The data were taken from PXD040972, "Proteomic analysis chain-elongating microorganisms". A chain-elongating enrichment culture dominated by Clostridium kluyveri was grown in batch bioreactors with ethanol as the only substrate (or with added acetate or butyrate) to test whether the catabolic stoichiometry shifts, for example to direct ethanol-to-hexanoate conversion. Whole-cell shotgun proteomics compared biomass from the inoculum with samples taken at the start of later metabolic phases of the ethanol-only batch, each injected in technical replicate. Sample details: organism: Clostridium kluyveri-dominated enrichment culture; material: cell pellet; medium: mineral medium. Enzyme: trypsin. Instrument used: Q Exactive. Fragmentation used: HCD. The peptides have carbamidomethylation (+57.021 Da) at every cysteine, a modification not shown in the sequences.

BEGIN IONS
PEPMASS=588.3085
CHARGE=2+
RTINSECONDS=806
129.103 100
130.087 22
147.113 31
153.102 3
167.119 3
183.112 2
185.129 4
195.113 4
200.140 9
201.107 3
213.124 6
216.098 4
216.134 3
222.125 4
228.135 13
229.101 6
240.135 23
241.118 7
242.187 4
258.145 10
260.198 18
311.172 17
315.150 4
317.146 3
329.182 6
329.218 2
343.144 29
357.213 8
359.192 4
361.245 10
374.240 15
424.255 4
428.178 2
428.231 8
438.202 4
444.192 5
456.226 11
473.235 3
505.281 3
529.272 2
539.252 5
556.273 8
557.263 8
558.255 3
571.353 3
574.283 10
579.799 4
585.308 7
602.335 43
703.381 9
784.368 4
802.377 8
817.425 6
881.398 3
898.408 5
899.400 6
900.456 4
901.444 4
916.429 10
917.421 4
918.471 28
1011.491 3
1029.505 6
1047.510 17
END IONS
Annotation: 129.10 = y1-H2O, 602.34 = y5, 147.11 = y1, 343.14 = int PMN, 918.47 = y8, 240.14 = b2-H2O, 130.09 = y1-NH3, 260.20 = y2, 1047.51 = y9, 374.24 = y3, 228.14 = int NI, 456.23 = int PMNI, 258.15 = b2, 916.43 = b8, 574.28 = b5, 703.38 = y6, 200.14 = int NI-CO, 557.26 = b5-NH3, 556.27 = b5-H2O, 357.21 = y3-NH3, 802.38 = b7, 241.12 = b2-NH3, 585.31 = y5-NH3, 1029.51 = b9, 817.43 = y7, 899.40 = b8-NH3, 229.10 = int PM, 898.41 = b8-H2O, 444.19 = int NTPM, 900.46 = y8-H2O, 216.10 = int TN, 579.80 = prec-NH3²⁺, 901.44 = y8-NH3, 359.19 = b3, 784.37 = b7-H2O, 242.19 = y2-H2O, 505.28 = y4, 317.15 = int TNT, 201.11 = int PM-CO, 1011.49 = b9-H2O, 473.24 = b4
Candidates:
1. KETNTPMNIK 0.99
Modifications: none
Mass error: +0.7 ppm
Intensity explained: 83%
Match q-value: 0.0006
Measured neutral mass: 1174.602 Da
Residues whose order the peaks leave open: none